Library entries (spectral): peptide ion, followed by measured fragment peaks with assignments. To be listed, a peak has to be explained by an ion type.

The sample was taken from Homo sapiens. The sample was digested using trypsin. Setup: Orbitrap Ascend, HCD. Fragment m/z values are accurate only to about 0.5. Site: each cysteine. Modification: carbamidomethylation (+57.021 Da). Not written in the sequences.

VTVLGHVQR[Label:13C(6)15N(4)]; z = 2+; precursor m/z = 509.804
919.60 [16%](y8)  818.54 [67%](y7)  801.49 [6%](y7-NH3)  719.52 [92%](y6)
606.39 [100%](y5)  549.32 [29%](y4)  500.94 [19%](precursor-H2O 2+)  412.29 [15%](y3)
360.16 [23%](y6 2+)  313.11 [14%](y2)  303.69 [17%](y5 2+)  282.15 [32%](b3-H2O)
201.08 [27%](b2)  185.09 [27%](y1)  183.07 [18%](b2-H2O)  173.07 [35%](a2)
Confidence: 99%

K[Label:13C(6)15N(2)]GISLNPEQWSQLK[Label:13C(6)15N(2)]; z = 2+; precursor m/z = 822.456
1337.70 [35%](y11)  1023.67 [83%](y8)  975.74 [30%](b9)  813.56 [100%](precursor-H2O 2+)
797.44 [30%](y6)  779.49 [39%](y6-H2O)  718.34 [50%](b7)  621.47 [46%](b6)
604.32 [58%](b6-NH3)  507.36 [36%](b5)  489.30 [37%](b5-H2O)  483.30 [38%](y4)
307.24 [33%](b3)  279.12 [37%](a3)  177.05 [76%](b2-NH3)  159.09 [42%](imm(W))
154.98 [38%](y1)  137.05 [62%](y1-H2O)
Confidence: 99%

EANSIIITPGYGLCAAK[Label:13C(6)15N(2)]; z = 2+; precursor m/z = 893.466
1271.75 [56%](y12)  1158.64 [37%](y11)  1046.59 [27%](y10 isotope)  1045.58 [51%](y10)
945.53 [10%](y9 isotope)  944.51 [100%](y9)  790.56 [13%](y7)  724.51 [12%](b7-NH3)
627.47 [15%](y6)  552.34 [11%](y5-H2O)  497.33 [19%](b5-H2O)  457.22 [17%](y4)
402.14 [12%](b4)  384.09 [44%](b4-H2O)  315.22 [16%](b3)  155.03 [11%](y1)
Confidence: 99%